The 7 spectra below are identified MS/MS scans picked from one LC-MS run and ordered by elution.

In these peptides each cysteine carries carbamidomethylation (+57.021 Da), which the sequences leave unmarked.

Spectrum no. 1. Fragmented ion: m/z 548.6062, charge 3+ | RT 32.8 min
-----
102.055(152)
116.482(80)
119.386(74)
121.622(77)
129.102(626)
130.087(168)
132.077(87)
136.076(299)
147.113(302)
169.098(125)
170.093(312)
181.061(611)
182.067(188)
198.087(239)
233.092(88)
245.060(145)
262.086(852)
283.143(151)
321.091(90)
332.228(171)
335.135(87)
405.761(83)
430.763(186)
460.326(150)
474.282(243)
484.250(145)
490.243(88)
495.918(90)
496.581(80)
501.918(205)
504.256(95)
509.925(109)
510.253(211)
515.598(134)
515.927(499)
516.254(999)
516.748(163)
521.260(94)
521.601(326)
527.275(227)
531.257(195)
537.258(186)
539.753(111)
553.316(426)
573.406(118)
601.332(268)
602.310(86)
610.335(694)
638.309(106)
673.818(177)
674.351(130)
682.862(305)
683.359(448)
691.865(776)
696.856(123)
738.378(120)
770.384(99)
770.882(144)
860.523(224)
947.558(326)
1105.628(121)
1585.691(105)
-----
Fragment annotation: y1 at 147.113 | y3 at 332.228 | y4 at 460.326 | y5 at 573.406 | y8 at 860.523 | y8^2 at 430.763 | y9 at 947.558 | y9^2 at 474.282 | y11 at 1105.628 | y11^2 at 553.316 | y12^2 at 610.335 | y13^2 at 691.865 | b2 at 262.086 | y1-18 at 129.102 | y1-17 at 130.087 | y12-18^2 at 601.332 | y13-18^2 at 682.862 | y13-17^2 at 683.359 | b2-64 at 198.087 | b2-17 at 245.060 | prec-64^3 at 527.275 | int(YNG) at 335.135 | E immonium at 102.055 | Y immonium at 136.076
Match: NM[Oxidation]YNGTSGTELKGKK - secure
PTMs: oxidation on M2
Mass error: -1.0 ppm
Matched intensity: 53%
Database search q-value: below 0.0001
Observed mass: 1642.797 Da

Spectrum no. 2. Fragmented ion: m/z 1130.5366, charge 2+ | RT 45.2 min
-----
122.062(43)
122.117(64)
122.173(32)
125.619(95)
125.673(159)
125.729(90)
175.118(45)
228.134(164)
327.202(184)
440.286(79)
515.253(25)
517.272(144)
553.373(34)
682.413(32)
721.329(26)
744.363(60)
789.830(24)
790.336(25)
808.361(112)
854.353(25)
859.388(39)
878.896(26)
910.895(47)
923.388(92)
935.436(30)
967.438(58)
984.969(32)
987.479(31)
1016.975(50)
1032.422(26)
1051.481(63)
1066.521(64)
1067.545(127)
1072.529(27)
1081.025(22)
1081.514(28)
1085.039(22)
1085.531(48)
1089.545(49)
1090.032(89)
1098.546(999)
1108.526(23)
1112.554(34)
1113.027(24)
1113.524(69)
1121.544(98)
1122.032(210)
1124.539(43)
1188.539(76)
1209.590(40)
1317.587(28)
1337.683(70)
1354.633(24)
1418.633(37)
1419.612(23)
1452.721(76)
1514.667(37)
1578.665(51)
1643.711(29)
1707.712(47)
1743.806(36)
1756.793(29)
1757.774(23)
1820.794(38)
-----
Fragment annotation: y1 at 175.118 | y5 at 517.272 | y7 at 721.329 | y8 at 808.361 | y9 at 923.388 | y10 at 1051.481 | y11 at 1188.539 | y12 at 1317.587 | y13 at 1418.633 | y14 at 1578.665 | y14^2 at 789.830 | y15 at 1707.712 | y15^2 at 854.353 | y16 at 1820.794 | y16^2 at 910.895 | y17^2 at 967.438 | y18^2 at 1016.975 | b2 at 228.134 | b3 at 327.202 | b4 at 440.286 | b5 at 553.373 | b6 at 682.413 | b9 at 1072.529 | b10 at 1209.590 | b11 at 1337.683 | b12 at 1452.721 | b15 at 1743.806 | y8-64 at 744.363 | y9-64 at 859.388 | y10-64 at 987.479 | y11-64 at 1124.539 | y13-64 at 1354.633 | y14-64 at 1514.667 | y15-64 at 1643.711 | y16-64 at 1756.793 | y16-64^2 at 878.896 | y17-64^2 at 935.436 | y18-64^2 at 984.969 | prec-18^2 at 1121.544 | prec-17^2 at 1122.032 | y14^2 M+1 at 790.336
Match: VQVILECTEHKDSGM[Oxidation]PGTSR - secure
PTMs: oxidation on M15
Mass error: -1.6 ppm
Matched intensity: 53%
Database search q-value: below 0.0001
Observed mass: 2259.059 Da

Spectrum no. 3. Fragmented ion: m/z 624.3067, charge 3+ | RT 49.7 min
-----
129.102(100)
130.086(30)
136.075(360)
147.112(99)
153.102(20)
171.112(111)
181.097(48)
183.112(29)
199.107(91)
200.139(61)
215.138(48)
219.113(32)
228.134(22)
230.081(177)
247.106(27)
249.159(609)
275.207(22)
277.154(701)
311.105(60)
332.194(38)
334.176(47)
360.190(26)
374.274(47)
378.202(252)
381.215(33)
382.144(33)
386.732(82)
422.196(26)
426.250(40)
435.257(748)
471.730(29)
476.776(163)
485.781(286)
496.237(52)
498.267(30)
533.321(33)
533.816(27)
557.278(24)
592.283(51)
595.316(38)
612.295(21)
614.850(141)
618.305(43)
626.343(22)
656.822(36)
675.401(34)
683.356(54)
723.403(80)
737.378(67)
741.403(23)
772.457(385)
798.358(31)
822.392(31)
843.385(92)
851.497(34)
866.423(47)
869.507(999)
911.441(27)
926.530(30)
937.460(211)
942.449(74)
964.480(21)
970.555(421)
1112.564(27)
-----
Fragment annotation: y6 at 683.356 | y7 at 843.385 | y7^2 at 422.196 | y8 at 942.449 | y8^2 at 471.730 | y10 at 1112.564 | y12^2 at 656.822 | y15^2 at 822.392 | b2 at 228.134 | b6-18 at 612.295 | b8-18 at 798.358 | b9-18 at 911.441 | a2 at 200.139 | prec-18^3 at 618.305
Match: QVTTEAEGIVCGQSVHR - probable
PTMs: only the fixed ones
Mass error: -1.1 ppm
Matched intensity: 7%
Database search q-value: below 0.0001
Observed mass: 1869.898 Da
Another precursor seems to contribute: YLTPPSVDVKK, 2+, precursor 623.86. Ions: y1 at 147.112 | y2 at 275.207 | b2 at 277.154 | y3 at 374.274 | b3 at 378.202 | y6 at 675.401 | y7 at 772.457 | y8 at 869.507 | y9 at 970.555

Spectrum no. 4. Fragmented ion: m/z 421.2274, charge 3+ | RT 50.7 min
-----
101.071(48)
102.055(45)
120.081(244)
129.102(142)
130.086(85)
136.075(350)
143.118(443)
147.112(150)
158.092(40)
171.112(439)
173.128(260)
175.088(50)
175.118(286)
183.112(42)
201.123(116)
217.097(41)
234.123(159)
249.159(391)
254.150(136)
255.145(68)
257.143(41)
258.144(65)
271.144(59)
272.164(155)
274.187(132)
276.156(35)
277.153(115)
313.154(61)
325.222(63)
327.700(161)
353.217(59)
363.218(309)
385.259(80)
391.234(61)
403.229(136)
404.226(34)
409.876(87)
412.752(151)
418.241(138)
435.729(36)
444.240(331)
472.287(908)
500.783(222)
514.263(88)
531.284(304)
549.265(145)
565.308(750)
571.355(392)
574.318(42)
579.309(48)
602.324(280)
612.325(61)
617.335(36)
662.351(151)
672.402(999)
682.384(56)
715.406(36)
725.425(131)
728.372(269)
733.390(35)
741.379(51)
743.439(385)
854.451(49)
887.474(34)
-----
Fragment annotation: y1 at 147.112 | y2 at 276.156 | y5 at 617.335 | y7 at 887.474 | y7^2 at 444.240 | y8^2 at 500.783 | y9^2 at 574.318 | y1-18 at 129.102 | y1-17 at 130.086 | y2-18 at 258.144 | y7-17^2 at 435.729 | y9-18^2 at 565.308 | a2 at 234.123 | E immonium at 102.055 | F immonium at 120.081
Match: NFINRPMLEK - secure
PTMs: none
Mass error: -3.6 ppm
Matched intensity: 21%
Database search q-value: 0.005
Observed mass: 1260.660 Da
Another precursor seems to contribute: VATVSLPR, 2+, precursor 421.76. Ions: b2 at 171.112 | y1 at 175.118 | y4 at 472.287 | y5 at 571.355 | y6 at 672.402 | y7 at 743.439

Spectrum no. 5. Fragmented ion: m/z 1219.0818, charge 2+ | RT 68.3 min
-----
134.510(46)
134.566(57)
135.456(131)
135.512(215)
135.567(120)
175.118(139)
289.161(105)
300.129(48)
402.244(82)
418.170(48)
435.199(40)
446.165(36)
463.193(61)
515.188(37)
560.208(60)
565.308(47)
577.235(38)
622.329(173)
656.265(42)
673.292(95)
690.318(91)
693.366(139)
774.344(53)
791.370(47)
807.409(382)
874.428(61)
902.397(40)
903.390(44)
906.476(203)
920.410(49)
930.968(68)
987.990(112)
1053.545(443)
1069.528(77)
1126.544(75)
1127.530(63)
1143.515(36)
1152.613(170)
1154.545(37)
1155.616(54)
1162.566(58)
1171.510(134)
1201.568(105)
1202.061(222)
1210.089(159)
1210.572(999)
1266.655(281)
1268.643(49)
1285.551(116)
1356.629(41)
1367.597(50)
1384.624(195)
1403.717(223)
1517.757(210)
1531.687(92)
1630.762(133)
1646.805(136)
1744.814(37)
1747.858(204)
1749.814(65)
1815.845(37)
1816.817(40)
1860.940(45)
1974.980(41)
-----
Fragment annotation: y1 at 175.118 | y2 at 289.161 | y3 at 402.244 | y4 at 565.308 | y5 at 622.329 | y6 at 693.366 | y7 at 807.409 | y8 at 906.476 | y9 at 1053.545 | y10 at 1152.613 | y11 at 1266.655 | y12 at 1403.717 | y13 at 1517.757 | y14 at 1646.805 | y15 at 1747.858 | y15^2 at 874.428 | y16 at 1860.940 | y16^2 at 930.968 | y17 at 1974.980 | y17^2 at 987.990 | y18^2 at 1069.528 | y19^2 at 1126.544 | b4 at 300.129 | b5 at 463.193 | b6 at 577.235 | b7 at 690.318 | b8 at 791.370 | b9 at 920.410 | b11 at 1171.510 | b12 at 1285.551 | b13 at 1384.624 | b14 at 1531.687 | b15 at 1630.762 | b16 at 1744.814 | b17 at 1815.845 | b5-17 at 446.165 | b6-17 at 560.208 | b7-17 at 673.292 | b8-17 at 774.344 | b9-18 at 902.397 | b9-17 at 903.390 | b13-17 at 1367.597 | a5 at 435.199 | a11 at 1143.515 | a13 at 1356.629 | prec-18^2 at 1210.089 | prec-17^2 at 1210.572
Match: GGANYNLTENHNVFVNAGYINR - secure
PTMs: none
Mass error: -3.3 ppm
Matched intensity: 82%
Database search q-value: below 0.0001
Observed mass: 2436.149 Da

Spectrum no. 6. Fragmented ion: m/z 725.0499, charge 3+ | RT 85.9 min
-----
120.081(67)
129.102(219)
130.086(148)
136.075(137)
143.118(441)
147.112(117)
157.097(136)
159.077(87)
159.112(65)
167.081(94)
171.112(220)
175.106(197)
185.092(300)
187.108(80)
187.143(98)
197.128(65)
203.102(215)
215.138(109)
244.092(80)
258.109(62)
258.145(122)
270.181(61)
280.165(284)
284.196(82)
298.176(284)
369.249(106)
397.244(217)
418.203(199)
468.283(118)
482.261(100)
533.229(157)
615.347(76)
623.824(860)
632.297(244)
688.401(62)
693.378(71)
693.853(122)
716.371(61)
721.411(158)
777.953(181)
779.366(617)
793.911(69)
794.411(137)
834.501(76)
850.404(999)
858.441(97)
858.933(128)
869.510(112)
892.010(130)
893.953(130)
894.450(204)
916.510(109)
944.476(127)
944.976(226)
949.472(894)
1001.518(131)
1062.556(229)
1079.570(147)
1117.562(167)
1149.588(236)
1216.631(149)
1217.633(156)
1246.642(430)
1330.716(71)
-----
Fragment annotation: y1 at 147.112 | y13^2 at 721.411 | y14^2 at 777.953 | y15^2 at 834.501 | y16^2 at 892.010 | b3 at 244.092 | y1-18 at 129.102 | y1-17 at 130.086 | a2 at 159.077 | F immonium at 120.081
Match: DAGM[Oxidation]DILGAAFRPIPDELKK - probable
PTMs: oxidation on M4
Mass error: +1.4 ppm
Matched intensity: 10%
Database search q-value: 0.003
Observed mass: 2172.128 Da
Another precursor seems to contribute: TTPSIVAFVDGGER, 2+, precursor 724.87. Ions: b2 at 203.102 | y4 at 418.203 | y5 at 533.229 | y6 at 632.297 | y7 at 779.366 | y8 at 850.404 | b9 at 916.510 | y9 at 949.472 | y10 at 1062.556 | y11 at 1149.588 | y12 at 1246.642

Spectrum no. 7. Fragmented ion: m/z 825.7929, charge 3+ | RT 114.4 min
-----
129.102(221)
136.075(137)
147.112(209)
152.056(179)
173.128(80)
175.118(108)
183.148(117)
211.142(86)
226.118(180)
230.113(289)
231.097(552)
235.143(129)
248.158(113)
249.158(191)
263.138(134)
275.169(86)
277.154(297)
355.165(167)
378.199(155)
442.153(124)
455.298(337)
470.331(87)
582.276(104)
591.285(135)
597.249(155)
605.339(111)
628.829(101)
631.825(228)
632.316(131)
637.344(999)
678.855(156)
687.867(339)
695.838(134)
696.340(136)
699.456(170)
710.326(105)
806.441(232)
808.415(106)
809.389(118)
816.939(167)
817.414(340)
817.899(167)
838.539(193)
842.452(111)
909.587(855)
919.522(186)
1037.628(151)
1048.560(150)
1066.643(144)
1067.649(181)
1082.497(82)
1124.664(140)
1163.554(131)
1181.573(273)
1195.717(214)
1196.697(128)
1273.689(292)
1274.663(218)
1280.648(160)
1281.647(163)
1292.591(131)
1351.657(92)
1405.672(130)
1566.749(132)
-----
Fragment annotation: y1 at 175.118 | y6 at 699.456 | y8 at 909.587 | y8^2 at 455.298 | y10 at 1037.628 | y11 at 1124.664 | y12 at 1195.717 | b5 at 597.249 | b6 at 710.326 | b7 at 809.389 | b10 at 1181.573 | b10^2 at 591.285 | b11 at 1280.648 | b15 at 1566.749 | b10-18 at 1163.554 | b11-18^2 at 631.825 | b11-17^2 at 632.316 | int(GAP) at 226.118 | b11 M+1 at 1281.647
Match: [Gln->pyro-Glu]-QINEEIVRDTVASGAPINAILLR - probable
PTMs: cyclisation to pyroglutamate on the N-terminus
Mass error: +3.1 ppm
Matched intensity: 31%
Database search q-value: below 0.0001
Observed mass: 2474.357 Da
Another precursor seems to contribute: LYTPQEISAM[Oxidation]ILQK, 2+, precursor 825.94. Ions: y1 at 147.112 | y2 at 275.169 | b2 at 277.154 | b3 at 378.199 | y7 at 806.441 | y8 at 919.522 | y9 at 1048.560

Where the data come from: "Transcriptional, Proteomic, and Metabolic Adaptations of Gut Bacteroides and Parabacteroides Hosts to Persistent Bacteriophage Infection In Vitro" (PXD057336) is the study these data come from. The digest was prepared with trypsin. Acquisition: HCD on Orbitrap Exploris 480.